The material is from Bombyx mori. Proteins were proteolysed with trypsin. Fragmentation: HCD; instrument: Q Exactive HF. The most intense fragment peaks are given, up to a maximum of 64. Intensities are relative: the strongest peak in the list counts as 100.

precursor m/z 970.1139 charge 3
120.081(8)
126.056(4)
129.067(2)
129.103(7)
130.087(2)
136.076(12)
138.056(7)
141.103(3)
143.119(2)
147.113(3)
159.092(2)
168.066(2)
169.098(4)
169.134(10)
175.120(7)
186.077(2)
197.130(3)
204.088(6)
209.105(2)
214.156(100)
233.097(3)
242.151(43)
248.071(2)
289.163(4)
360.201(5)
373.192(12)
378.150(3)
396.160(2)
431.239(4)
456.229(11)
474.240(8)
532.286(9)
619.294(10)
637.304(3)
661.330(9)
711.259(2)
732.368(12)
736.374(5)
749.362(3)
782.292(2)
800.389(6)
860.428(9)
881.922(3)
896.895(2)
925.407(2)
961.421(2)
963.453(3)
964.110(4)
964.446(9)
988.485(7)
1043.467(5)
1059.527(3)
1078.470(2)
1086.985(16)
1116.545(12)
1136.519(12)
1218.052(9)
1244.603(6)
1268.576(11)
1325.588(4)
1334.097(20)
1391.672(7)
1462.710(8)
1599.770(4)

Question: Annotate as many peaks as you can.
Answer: 120.081: imm F; 129.067: b1; 136.076: imm Y; 175.120: y1; 209.105: internal HA; 214.156: a2; 233.097: internal MT; 242.151: b2; 248.071: internal SC(cam); 289.163: y2; 360.201: y3; 373.192: b3; 378.150: internal MTY-H2O; 396.160: internal MTY; 431.239: y4; 456.229: b4-H2O; 474.240: b4; 532.286: y5; 619.294: b5-H2O; 637.304: b5; 661.330: y6; 732.368: y7; 736.374: b6; 800.389: y15++; 860.428: y8; 881.922: y16++; 896.895: b14++; 925.407: b15++; 963.453: y17++; 964.110: precursor-H2O+++; 964.446: precursor-NH3+++; 988.485: y9; 1043.467: y18++; 1059.527: y10; 1078.470: y19-NH3++; 1086.985: y19++; 1116.545: y11; 1136.519: y20++; 1218.052: y21++; 1244.603: y12; 1268.576: y22++; 1325.588: y23-NH3++; 1334.097: y23++; 1391.672: y13; 1462.710: y14; 1599.770: y15

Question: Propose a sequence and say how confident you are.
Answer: (cam)-AIMTYVSC(cam)YYHAFQGAQQAETAANR
Estimated confidence: 85%